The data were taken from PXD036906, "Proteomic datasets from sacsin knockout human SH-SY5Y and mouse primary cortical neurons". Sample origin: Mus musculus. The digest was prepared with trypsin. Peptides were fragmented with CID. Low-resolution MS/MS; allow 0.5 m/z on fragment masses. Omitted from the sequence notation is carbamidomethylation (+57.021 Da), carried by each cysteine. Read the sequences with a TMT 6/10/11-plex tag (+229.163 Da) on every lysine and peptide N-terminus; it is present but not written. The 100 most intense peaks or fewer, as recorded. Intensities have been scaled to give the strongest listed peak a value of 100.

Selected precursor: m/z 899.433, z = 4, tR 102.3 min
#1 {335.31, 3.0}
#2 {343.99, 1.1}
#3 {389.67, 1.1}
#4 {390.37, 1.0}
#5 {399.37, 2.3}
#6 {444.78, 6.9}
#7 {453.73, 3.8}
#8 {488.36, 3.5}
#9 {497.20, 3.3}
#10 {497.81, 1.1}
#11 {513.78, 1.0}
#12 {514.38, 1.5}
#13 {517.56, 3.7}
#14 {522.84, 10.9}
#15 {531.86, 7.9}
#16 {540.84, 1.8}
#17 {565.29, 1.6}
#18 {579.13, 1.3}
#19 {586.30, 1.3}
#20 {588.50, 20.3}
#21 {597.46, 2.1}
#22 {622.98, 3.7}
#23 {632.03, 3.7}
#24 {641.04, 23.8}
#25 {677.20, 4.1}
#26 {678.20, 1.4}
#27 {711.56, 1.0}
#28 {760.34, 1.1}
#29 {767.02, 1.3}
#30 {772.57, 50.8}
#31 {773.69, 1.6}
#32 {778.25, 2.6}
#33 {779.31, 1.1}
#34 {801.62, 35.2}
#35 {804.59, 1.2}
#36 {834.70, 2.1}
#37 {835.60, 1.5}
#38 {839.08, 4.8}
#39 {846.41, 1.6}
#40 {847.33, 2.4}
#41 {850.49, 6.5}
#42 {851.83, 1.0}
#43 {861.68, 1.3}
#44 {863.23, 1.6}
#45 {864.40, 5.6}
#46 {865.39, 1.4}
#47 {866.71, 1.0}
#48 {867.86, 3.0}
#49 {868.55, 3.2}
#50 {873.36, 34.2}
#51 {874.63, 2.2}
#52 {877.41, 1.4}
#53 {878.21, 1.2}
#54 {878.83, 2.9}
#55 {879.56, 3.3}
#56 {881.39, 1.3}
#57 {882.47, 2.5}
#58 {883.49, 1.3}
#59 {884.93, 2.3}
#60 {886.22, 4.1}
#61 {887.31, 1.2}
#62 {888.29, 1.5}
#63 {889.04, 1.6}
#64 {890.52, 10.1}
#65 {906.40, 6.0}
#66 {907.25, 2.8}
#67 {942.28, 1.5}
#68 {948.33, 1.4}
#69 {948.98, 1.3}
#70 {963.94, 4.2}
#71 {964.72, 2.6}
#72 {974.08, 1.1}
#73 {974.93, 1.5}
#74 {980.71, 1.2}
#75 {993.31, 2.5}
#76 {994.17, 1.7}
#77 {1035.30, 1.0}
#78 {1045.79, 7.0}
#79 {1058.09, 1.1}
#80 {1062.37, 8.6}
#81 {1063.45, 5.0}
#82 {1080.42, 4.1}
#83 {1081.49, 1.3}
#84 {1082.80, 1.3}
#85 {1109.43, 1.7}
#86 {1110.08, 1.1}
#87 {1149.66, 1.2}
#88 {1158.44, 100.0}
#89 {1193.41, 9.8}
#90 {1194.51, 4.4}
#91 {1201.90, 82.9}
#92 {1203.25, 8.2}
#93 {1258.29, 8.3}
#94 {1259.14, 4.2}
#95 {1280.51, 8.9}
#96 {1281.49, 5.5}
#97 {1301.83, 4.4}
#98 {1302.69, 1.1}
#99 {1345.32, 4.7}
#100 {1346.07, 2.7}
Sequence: WTCTQSSISPQYNICEQMVQIRDDHIR [secure]
Formula: C149[13C]4H241N44[15N]O49S3 | Calculated mass: 3593.7016 Da | Backbone bonds with an ion: 9 of 26 | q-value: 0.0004 | Organism: Mus musculus | Observed mass: 3593.703 Da | Order not fixed by the main ion series: W1-C3, P10-Y12, N13-I14, C15-R27
Peaks accounted for:
m/z 641.04: b9++
m/z 677.20: b3
m/z 678.20: b3 isotope
m/z 772.57: y18+++
m/z 778.25: b4
m/z 779.31: b4 isotope
m/z 801.62: y19+++
m/z 850.49: y13++
m/z 963.94: y15++
m/z 993.31: b6
m/z 994.17: b6 isotope
m/z 1062.37: b7-H2O
m/z 1080.42: b7
m/z 1081.49: b7 isotope
m/z 1158.44: y18++
m/z 1193.41: b8
m/z 1194.51: b8 isotope
m/z 1201.90: y19++
m/z 1258.29: y20++
m/z 1280.51: b9
m/z 1281.49: b9 isotope
m/z 1301.83: y21++
m/z 1345.32: y22++